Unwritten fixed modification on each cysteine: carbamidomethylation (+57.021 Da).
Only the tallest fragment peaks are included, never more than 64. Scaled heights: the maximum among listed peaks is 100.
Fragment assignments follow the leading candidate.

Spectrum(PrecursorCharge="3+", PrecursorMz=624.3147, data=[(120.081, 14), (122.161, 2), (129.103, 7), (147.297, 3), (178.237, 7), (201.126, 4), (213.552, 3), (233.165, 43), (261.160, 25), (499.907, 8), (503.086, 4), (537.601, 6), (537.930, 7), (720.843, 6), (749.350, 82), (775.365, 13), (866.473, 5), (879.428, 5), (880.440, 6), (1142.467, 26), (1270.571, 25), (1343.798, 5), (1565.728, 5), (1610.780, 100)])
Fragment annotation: 775.365 y6+; 1142.467 y9+ +DDH; 1270.571 y10+ +K; 720.843 y12++ +GI; 749.350 y13++ +G; 499.907 y13+++; 1610.780 y14+ +I; 537.601 y14+++; 879.428 y15++ +F; 261.160 b2+ +LF; 1565.728 b14-H2O+; 233.165 a2+; 120.081 imm F; 537.930 y14+++ isotope
Best candidate: LFIGGIKDDHDDEQLR, probability 0.90
Modifications: none
Theoretical neutral mass: 1869.9221 Da
Intensity explained: 89%
Bonds covered: 7 of 15
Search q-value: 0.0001
Precursor neutral mass: 1869.922 Da
Order not fixed by the main ion series: G5-I6, D8-H10, D11-R16

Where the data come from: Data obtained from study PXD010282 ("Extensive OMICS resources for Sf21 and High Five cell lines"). Species listed for the study: Spodoptera frugiperda and Trichoplusia ni. The peptides result from digestion with trypsin. These are deconvoluted peaks, so an ion of higher charge, the precursor included, can appear at its 1+ m/z.